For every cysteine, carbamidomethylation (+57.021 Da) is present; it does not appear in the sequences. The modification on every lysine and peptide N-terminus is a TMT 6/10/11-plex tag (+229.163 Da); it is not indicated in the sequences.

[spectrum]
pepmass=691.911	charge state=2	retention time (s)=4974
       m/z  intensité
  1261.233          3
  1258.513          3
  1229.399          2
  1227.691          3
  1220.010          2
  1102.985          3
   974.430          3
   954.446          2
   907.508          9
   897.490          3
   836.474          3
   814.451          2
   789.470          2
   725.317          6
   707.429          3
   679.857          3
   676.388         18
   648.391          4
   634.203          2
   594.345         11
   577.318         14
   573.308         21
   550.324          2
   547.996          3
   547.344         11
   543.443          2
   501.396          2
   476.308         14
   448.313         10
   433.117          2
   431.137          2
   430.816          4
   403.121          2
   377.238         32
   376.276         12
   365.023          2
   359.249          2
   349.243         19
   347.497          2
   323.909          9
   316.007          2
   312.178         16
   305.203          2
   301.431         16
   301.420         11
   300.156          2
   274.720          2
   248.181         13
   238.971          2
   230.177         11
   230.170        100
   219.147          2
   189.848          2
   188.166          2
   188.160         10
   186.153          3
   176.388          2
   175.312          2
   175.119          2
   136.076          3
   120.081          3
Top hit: FVAELW[Dioxidation]K (highly likely, 90%)
Modifications: dioxidation on W6; Monoisotopic mass: 1381.8011 Da; Protein: Myosin-10 (Myh10, Q61879); Order not shown by the fragments: none
Matched peaks:
120.081,immonium F
230.170,cleaved tag
300.156,VAE internal
349.243,a1
359.249,y1-NH3
376.276,y1
377.238,b1
448.313,a2
476.308,b2
547.344,b3
577.318,y2-NH3
594.345,y2
648.391,a4
676.388,b4
707.429,y3
789.470,b5
836.474,y4
907.508,y5

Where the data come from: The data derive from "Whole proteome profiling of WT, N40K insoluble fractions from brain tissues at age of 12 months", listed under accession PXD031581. Sample organism: Mus musculus. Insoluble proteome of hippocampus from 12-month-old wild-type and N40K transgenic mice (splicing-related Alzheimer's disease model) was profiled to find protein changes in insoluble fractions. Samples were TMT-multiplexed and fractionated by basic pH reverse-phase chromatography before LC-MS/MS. The sample: run type: fraction series; material: hippocampus; time: 12 months of age; extract: RIPA-insoluble fraction (8 M urea, 2% SDS); tmt mix: wild type and N40K transgenic; fraction: 35. The protease used was trypsin. Tandem mass spectra were obtained on Q Exactive HF by means of HCD fragmentation.